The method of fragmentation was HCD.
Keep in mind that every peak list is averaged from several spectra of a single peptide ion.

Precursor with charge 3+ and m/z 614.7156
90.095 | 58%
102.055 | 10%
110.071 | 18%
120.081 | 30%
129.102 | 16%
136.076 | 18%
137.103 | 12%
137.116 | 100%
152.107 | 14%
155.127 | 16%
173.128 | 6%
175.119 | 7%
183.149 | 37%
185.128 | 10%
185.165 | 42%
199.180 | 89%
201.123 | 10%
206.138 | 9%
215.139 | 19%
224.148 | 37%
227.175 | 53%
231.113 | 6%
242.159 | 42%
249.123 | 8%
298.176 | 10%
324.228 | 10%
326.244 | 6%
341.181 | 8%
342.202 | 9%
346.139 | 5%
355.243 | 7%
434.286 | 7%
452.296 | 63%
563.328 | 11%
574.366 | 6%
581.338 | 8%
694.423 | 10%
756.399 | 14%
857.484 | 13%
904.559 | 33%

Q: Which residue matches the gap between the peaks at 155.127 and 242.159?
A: The gap amounts to 87.032; the matching residue is serine (S) at residue mass 87.032.

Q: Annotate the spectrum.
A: Imm-E (102.055), Imm-F (120.081), y1-H2O (137.116), y1 (155.127), int LS-CO (173.128), a2 (199.180), int LS (201.123), y2-H2O (224.148), b2 (227.175), y2 (242.159), int PLS (298.176), int PII (324.228), b3 (326.244), int VLE (342.202), y3 (355.243), y4-H2O (434.286), y4 (452.296), y5-H2O (563.328), y5 (581.338), y6 (694.423), y8 (904.559)

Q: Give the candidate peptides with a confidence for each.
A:
#1 LLVLEFSK(+8.01)PIIEPLSK(+8.01), 99%

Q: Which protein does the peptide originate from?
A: Ubiquinone/menaquinone biosynthesis C-methyltransferase UbiE (ubiE, P0A887), residues 166 to 181.

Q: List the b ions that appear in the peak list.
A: b2 and b3.